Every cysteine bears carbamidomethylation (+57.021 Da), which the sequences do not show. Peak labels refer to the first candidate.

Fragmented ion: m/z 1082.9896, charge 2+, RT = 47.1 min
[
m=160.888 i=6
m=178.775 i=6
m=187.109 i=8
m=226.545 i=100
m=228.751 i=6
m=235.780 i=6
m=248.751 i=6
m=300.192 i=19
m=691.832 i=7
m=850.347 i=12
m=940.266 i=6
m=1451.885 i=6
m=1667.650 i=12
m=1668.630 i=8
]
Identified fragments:
300.192,b3
850.347,y8
1667.650,y17
187.109,b2
Assignment: SVLVVGSDAGNNAMGANGCTDR (tentative)
Neutral mass: 2163.965 Da

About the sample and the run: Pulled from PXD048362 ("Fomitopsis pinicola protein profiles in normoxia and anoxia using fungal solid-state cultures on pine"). The specimen is from Fomitopsis pinicola. The peptides come from proteins digested with trypsin. Note that the instrument was Orbitrap Exploris 480.